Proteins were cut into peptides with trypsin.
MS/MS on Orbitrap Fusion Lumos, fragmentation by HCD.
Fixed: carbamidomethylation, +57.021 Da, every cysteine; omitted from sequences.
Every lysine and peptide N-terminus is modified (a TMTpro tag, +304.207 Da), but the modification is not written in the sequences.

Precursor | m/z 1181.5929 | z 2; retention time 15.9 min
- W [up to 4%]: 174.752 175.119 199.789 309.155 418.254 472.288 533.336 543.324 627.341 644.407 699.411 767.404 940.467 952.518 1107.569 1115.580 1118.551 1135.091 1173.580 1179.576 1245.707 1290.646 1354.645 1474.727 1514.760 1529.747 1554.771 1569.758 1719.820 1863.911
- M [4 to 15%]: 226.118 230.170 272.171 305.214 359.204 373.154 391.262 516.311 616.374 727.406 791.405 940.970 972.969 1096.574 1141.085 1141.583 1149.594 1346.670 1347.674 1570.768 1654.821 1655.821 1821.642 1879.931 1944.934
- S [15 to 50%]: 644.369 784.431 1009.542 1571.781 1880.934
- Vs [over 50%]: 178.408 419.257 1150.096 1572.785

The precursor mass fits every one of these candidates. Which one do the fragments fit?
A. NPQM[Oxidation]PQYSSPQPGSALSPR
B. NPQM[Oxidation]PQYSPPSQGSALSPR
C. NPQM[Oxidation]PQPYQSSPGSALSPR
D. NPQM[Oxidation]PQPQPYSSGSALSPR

Which one? A, NPQM[Oxidation]PQYSSPQPGSALSPR. How many b and y ions does each candidate match? 16 for A, 14 for B, 13 for C and 12 for D.

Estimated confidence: 99%
Peak annotations: 175.119 = y(1); 272.171 = y(2); 305.214 = tag ion; 359.204 = y(3); 373.154 = int PQM[Oxidation]; 391.262 = a(1); 419.257 = b(1); 472.288 = y(4); 516.311 = b(2); 543.324 = y(5); 616.374 = a(3); 627.341 = b(3)-NH3; 644.369 = b(3); 727.406 = b(4)-CH4SO; 767.404 = y(8)-NH3; 784.431 = y(8); 791.405 = b(4); 952.518 = b(6)-CH4SO; 1009.542 = y(10); 1096.574 = y(11); 1115.580 = b(7)-CH4SO; 1149.594 = parent-CH4SO++; 1179.576 = b(7); 1346.670 = y(13); 1347.674 = y(13) isotope; 1474.727 = y(14); 1514.760 = b(11)-CH4SO; 1571.781 = y(15); 1572.785 = y(15) isotope; 1654.821 = y(16)-CH4SO; 1655.821 = y(16)-CH4SO isotope; 1879.931 = y(18)-CH4SO